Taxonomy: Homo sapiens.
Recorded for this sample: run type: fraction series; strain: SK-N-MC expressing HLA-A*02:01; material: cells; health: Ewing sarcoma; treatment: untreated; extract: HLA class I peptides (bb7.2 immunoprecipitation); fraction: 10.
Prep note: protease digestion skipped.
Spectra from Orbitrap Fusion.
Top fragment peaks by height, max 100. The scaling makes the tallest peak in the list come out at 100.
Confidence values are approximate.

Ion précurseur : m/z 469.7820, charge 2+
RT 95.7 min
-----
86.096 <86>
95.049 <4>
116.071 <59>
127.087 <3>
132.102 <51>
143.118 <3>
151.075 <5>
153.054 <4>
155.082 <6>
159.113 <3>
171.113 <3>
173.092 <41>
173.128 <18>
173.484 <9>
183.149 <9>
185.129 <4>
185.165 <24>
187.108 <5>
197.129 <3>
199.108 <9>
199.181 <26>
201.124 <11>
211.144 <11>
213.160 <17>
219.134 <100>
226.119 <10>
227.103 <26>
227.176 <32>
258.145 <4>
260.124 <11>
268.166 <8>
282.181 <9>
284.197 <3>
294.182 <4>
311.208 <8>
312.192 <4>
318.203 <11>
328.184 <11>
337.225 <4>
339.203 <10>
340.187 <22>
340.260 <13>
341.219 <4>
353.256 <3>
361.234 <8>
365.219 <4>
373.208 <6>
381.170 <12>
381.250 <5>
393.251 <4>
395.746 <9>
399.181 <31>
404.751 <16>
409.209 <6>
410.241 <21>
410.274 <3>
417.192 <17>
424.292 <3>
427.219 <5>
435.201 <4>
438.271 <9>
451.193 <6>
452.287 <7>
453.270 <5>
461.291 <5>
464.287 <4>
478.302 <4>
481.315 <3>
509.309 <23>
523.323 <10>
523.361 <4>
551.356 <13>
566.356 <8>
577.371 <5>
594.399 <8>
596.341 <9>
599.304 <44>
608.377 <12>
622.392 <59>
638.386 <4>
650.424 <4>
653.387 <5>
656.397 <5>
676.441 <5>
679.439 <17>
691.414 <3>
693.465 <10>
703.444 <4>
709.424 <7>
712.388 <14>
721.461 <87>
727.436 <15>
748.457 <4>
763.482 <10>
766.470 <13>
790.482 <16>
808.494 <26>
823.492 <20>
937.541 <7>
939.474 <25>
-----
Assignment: LLLPELSGP (confidence 99%)
Mods: none; Chemical formula: C44H75N9O13; Theoretical neutral mass: 937.5484 Da; Bond coverage: 6 of 8; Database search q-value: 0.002; Taxon: Homo sapiens; Measured neutral mass: 937.549 Da; Order not shown by the fragments: P4-E5
Assigned peaks:
y1: 116.071
y2: 173.092
y3: 260.124
y4: 373.208
y6: 599.304
y7: 712.388
b2: 227.176
b3: 340.260
b5: 566.356
b6: 679.439
b7: 766.470
b8: 823.492
y2-H2O: 155.082
b7-H2O: 748.457
a2: 199.181
internal-LSG: 258.145
internal-LPE: 340.187
internal-PELS: 427.219
internal-LLPE: 453.270
imm(L/I): 86.096
Probable co-eluting peptide: VLAGPLAVSL, 2+, precursor 470.30. Ions: y1 132.102, b2 213.160, y2 219.134, b3 284.197, y3 318.203, b4 341.219, b5 438.271, b6 551.356, b7 622.392, y7 656.397, b8 721.461, y8 727.436, b9 808.494